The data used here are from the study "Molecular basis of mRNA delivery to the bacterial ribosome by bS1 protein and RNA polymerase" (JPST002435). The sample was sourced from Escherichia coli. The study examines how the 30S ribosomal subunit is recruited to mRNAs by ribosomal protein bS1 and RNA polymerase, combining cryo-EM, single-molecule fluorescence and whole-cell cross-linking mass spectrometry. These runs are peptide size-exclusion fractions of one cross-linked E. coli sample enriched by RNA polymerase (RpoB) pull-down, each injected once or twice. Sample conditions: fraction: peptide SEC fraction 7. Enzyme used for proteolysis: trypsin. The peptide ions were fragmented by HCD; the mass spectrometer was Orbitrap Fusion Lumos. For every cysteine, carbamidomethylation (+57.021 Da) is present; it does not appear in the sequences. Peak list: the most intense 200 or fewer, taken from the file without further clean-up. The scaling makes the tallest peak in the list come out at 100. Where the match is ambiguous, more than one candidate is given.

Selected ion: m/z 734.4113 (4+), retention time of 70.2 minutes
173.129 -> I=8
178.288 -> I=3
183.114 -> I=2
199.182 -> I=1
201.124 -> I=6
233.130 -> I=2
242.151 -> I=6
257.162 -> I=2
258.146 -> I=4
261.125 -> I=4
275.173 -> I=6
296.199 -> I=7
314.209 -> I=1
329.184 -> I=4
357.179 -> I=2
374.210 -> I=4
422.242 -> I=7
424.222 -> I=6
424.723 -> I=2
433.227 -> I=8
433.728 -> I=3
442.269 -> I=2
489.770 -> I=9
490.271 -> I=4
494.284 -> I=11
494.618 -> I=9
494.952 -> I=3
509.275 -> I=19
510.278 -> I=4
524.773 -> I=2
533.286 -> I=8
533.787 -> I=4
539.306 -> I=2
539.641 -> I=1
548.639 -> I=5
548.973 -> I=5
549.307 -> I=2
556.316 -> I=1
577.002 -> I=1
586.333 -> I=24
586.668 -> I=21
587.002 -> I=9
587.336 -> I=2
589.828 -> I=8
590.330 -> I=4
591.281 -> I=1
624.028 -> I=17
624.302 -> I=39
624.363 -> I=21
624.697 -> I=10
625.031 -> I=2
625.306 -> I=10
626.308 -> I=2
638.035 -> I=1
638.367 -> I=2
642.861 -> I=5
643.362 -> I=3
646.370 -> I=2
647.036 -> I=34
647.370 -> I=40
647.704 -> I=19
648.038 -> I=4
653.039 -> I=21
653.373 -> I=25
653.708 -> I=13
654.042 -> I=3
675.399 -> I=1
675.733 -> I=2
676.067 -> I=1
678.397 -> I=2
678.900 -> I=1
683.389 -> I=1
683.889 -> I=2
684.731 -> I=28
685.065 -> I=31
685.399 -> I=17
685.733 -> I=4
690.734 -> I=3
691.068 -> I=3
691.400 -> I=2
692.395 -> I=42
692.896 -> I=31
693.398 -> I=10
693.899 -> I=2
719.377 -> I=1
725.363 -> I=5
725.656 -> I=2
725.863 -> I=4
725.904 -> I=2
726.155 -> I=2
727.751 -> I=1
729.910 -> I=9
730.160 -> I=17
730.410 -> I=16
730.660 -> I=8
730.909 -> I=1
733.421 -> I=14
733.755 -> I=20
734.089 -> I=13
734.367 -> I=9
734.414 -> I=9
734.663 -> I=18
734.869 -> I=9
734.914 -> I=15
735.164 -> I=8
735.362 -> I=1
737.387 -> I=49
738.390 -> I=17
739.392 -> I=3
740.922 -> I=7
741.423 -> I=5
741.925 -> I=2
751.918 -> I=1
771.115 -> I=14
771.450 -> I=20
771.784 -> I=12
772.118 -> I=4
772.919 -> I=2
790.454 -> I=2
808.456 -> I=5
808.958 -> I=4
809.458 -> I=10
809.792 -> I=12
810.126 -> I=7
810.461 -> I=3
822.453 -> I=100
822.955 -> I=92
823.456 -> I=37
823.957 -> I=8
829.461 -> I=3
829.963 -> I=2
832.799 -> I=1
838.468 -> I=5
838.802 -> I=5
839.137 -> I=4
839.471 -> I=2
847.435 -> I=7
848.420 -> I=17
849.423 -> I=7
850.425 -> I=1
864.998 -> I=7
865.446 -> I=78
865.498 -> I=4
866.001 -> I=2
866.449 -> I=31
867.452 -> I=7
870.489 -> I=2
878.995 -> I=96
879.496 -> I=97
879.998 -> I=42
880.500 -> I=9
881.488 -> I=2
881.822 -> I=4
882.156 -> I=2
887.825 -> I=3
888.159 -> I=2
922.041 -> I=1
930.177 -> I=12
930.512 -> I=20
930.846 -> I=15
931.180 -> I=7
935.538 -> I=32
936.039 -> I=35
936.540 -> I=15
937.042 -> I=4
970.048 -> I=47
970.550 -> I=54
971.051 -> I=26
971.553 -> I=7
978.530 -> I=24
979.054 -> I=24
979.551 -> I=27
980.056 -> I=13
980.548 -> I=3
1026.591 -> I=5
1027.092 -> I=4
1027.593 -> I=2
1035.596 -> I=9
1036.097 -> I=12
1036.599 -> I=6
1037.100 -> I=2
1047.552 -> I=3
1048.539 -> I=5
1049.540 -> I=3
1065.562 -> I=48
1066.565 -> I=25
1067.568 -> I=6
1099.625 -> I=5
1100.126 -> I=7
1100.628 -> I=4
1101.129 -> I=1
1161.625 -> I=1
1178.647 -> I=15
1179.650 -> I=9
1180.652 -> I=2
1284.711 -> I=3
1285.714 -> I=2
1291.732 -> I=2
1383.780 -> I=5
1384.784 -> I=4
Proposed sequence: KDFGKRPQVLDVPYLLSIQLDSFQK, probability 99%
Modified residues: none; Molecular formula: C136H216N34O38; Backbone bonds with an ion: 14 of 24; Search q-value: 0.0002; Protein: DNA-directed RNA polymerase subunit beta (rpoB, P0A8V4); Residues: 13-37; Observed mass: 2933.616 Da
Assigned peaks: internal-LS-CO at 173.13 | internal-LS-H2O at 183.11 | internal-LS at 201.12 | internal-PY-CO at 233.13 | internal-IQ at 242.15 | y2-H2O at 257.16 | y2-NH3 at 258.15 | internal-PY at 261.13 | y2 at 275.17 | internal-LLS-H2O at 296.20 | internal-LLS at 314.21 | internal-SIQ at 329.18 | internal-QLD at 357.18 | internal-PYL at 374.21 | y3 at 422.24 | y7-H2O 2+ at 424.22 | y7-H2O 2+ 13C at 424.72 | y7 2+ at 433.23 | y7 2+ 13C at 433.73 | internal-LSIQ at 442.27 | y8 2+ at 489.77 | y8 2+ 13C at 490.27 | b13 3+ at 494.28 | b13 3+ 13C at 494.62 | b13 3+ 13C2 at 494.95 | y4 at 509.28 | y4 13C at 510.28 | y9-NH3 2+ at 524.77 | y9 2+ at 533.29 | y9 2+ 13C at 533.79 | b14 3+ at 548.64 | b14 3+ 13C at 548.97 | b14 3+ 13C2 at 549.31 | b15 3+ at 586.33 | b15 3+ 13C at 586.67 | b15 3+ 13C2 at 587.00 | b15 3+ 13C3 at 587.34 | y10 2+ at 589.83 | y10 2+ 13C at 590.33 | b16 3+ at 624.03 | y5 at 624.30 | b16 3+ 13C at 624.36 | b16 3+ 13C2 at 624.70 | b16 3+ 13C3 at 625.03 | b11 2+ at 642.86 | b11 2+ 13C at 643.36 | y11 2+ at 646.37 | b17 3+ at 653.04 | b17 3+ 13C at 653.37 | b17 3+ 13C2 at 653.71 | b17 3+ 13C3 at 654.04 | b12-H2O 2+ at 683.39 | b12-H2O 2+ 13C at 683.89 | b18 3+ at 690.73 | b18 3+ 13C at 691.07 | b18 3+ 13C2 at 691.40 | b12 2+ at 692.40 | b12 2+ 13C at 692.90 | b12 2+ 13C2 at 693.40 | b12 2+ 13C3 at 693.90 | y6-H2O at 719.38 | prec-H2O 4+ at 729.91 | prec-NH3 4+ at 730.16 | prec-NH3 4+ 13C at 730.41 | prec-NH3 4+ 13C2 at 730.66 | prec-NH3 4+ 13C3 at 730.91 | prec 4+ at 734.41 | prec 4+ 13C at 734.66 | prec 4+ 13C2 at 734.91 | prec 4+ 13C3 at 735.16 | y6 at 737.39 | y6 13C at 738.39 | y6 13C2 at 739.39 | b13 2+ at 740.92 | b13 2+ 13C at 741.42 | b13 2+ 13C2 at 741.93 | b20 3+ at 771.12 | b20 3+ 13C at 771.45 | b20 3+ 13C2 at 771.78 | b20 3+ 13C3 at 772.12 | b21 3+ at 809.46 | b21 3+ 13C at 809.79 | b21 3+ 13C2 at 810.13 | b21 3+ 13C3 at 810.46 | b14 2+ at 822.45 | b14 2+ 13C at 822.96 | b14 2+ 13C2 at 823.46 | b14 2+ 13C3 at 823.96 | b22 3+ at 838.47 | b22 3+ 13C at 838.80 | b22 3+ 13C2 at 839.14 | b22 3+ 13C3 at 839.47 | y7-H2O at 847.44 | y7-NH3 at 848.42 | y7-NH3 13C at 849.42 | y7-NH3 13C2 at 850.43 | y7 at 865.45 | y7 13C at 866.45 | y7 13C2 at 867.45 | b15-NH3 2+ at 870.49 | b15 2+ at 879.00 | b15 2+ 13C at 879.50 | b15 2+ 13C2 at 880.00 | b15 2+ 13C3 at 880.50 | b24 3+ at 930.18 | b24 3+ 13C at 930.51 | b24 3+ 13C2 at 930.85 | b24 3+ 13C3 at 931.18 | b16 2+ at 935.54 | b16 2+ 13C at 936.04 | b16 2+ 13C2 at 936.54 | b16 2+ 13C3 at 937.04 | b17-H2O 2+ at 970.05 | b17-H2O 2+ 13C at 970.55 | b17-H2O 2+ 13C2 at 971.05 | b17-H2O 2+ 13C3 at 971.55 | y8 at 978.53 | b17 2+ at 979.05 | b17 2+ 13C at 979.55 | b17 2+ 13C2 at 980.06 | b18-H2O 2+ at 1026.59 | b18-H2O 2+ 13C at 1027.09 | b18-H2O 2+ 13C2 at 1027.59 | b18 2+ at 1035.60 | b18 2+ 13C at 1036.10 | b18 2+ 13C2 at 1036.60 | b18 2+ 13C3 at 1037.10 | y9-H2O at 1047.55 | y9-NH3 at 1048.54 | y9-NH3 13C at 1049.54 | y9 at 1065.56 | y9 13C at 1066.57 | y9 13C2 at 1067.57 | b19 2+ at 1099.63 | b19 2+ 13C at 1100.13 | b19 2+ 13C2 at 1100.63 | b19 2+ 13C3 at 1101.13 | y10-NH3 at 1161.63 | y10 at 1178.65 | y10 13C at 1179.65 | y10 13C2 at 1180.65 | b11 at 1284.71 | b11 13C at 1285.71 | y11 at 1291.73 | b12 at 1383.78 | b12 13C at 1384.78